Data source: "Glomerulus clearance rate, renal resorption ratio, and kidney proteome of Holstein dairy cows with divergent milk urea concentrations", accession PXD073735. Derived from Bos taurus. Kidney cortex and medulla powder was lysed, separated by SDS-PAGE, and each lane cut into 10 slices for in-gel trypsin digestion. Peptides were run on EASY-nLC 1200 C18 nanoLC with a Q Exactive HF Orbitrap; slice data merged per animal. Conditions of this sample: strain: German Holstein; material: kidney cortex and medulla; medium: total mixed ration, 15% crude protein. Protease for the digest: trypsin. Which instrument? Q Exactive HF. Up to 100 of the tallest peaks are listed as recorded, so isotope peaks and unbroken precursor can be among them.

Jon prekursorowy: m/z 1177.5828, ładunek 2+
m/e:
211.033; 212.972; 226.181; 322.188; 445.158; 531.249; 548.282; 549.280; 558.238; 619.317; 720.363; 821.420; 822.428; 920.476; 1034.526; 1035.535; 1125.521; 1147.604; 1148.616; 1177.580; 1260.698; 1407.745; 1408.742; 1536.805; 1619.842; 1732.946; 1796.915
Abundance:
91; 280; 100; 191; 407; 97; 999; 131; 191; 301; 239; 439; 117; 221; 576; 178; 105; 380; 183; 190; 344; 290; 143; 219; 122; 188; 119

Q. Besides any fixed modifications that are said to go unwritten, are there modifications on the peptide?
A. Yes - oxidation on M7.

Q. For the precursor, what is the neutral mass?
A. The neutral mass is 2353.151 Da, from (m/z − 1.00728) × 2.

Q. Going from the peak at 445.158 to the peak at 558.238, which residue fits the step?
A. With a residue mass of 113.084, leucine or isoleucine (L/I) matches the gap of 113.080.

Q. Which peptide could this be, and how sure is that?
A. DDVDILM[Oxidation]EFLLNVTTAPEFR
Conf.: 99%
Lower-ranked matches: -

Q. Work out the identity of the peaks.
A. 548.28 = y4 | 1034.53 = y9 | 821.42 = y7 | 445.16 = b4 | 1147.60 = y10 | 1260.70 = y11 | 619.32 = y5 | 1407.75 = y12 | 720.36 = y6 | 920.48 = y8 | 1536.81 = y13 | 322.19 = y2 | 558.24 = b5 | 1177.58 = prec++ | 1148.62 = y10 M+1 | 1035.54 = y9 M+1 | 1408.74 = y12 M+1 | 1619.84 = y14-CH4SO | 1796.92 = y15 | 822.43 = y7 M+1 | 531.25 = y4-NH3